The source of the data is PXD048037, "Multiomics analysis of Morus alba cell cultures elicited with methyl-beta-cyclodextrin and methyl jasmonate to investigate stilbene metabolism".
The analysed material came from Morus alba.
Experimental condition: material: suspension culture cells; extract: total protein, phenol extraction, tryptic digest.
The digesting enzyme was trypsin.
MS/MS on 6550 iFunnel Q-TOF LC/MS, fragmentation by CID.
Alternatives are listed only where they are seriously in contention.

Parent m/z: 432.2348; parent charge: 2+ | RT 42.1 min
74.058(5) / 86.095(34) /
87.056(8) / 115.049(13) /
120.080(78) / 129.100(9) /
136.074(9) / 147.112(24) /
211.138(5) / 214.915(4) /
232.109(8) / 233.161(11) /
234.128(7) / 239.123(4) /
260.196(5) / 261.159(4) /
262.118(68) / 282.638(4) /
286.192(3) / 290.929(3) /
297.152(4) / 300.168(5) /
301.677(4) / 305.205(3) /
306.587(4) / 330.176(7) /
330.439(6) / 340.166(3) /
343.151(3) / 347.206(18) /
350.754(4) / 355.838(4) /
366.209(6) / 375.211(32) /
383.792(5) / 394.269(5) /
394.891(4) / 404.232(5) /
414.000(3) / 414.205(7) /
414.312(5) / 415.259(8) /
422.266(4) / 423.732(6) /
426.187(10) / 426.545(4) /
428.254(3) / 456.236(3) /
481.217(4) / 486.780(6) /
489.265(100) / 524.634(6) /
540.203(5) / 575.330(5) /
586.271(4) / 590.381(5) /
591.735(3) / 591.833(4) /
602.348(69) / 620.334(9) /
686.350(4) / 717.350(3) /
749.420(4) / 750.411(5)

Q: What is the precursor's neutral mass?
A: 862.455 Da. Working: subtract the proton mass 1.00728 from the m/z, then multiply by 2.

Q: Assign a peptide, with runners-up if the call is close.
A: GGFLGDGIK, 95%

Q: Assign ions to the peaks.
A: 86.095 -> imm. L/I; 87.056 -> a2; 115.049 -> b2; 120.080 -> imm. F; 129.100 -> y1-H2O; 147.112 -> y1; 260.196 -> y2; 261.159 -> internal-FL; 262.118 -> b3; 301.677 -> y6²⁺; 366.209 -> y7-H2O²⁺; 375.211 -> y7²⁺; 489.265 -> y5; 602.348 -> y6; 717.350 -> b8; 749.420 -> y7

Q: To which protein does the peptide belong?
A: Glutathione peroxidase (L484_024694, W9RT74, Morus notabilis), residues 123 to 131.